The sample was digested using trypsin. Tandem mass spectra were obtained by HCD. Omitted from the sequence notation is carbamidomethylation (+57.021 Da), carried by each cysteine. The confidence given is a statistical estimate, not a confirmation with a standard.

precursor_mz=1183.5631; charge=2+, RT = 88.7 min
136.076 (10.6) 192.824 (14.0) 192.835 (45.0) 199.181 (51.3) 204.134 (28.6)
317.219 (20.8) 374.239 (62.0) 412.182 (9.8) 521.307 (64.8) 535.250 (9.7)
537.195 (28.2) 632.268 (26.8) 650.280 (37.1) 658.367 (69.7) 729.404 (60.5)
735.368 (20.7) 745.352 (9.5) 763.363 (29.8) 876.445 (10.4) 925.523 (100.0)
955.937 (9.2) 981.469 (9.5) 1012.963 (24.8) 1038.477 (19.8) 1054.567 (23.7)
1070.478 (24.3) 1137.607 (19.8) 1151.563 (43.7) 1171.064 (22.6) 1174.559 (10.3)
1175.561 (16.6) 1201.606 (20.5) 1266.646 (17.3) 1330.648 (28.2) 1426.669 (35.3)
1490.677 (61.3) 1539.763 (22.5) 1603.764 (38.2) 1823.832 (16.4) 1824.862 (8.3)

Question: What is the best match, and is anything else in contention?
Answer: IIDGGSGYLCEM[Oxidation]EPVAHFGLGK (99%)

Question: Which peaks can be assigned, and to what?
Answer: {"204.134": "y2+", "317.219": "y3+", "374.239": "y4+", "521.307": "y5+", "658.367": "y6+", "729.404": "y7+", "925.523": "y9+", "1054.567": "y10+", "1201.606": "y11+", "1330.648": "y12+", "1490.677": "y13+", "1603.764": "y14+", "1823.832": "y16+", "955.937": "y17++", "1012.963": "y19++", "1070.478": "y20++", "763.363": "b8+", "876.445": "b9+", "1137.607": "y11-CH4SO+", "1266.646": "y12-CH4SO+", "1426.669": "y13-CH4SO+", "1539.763": "y14-CH4SO+", "1038.477": "y20-CH4SO++", "745.352": "b8-H2O+", "199.181": "a2+", "735.368": "a8+", "1151.563": "precursor-CH4SO++", "1174.559": "precursor-H2O++", "136.076": "Imm-Y"}

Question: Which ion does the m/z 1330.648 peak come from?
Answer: Peak m/z 1330.648 -> y12+: the last 12 residues (EMEPVAHFGLGK), charge 1+.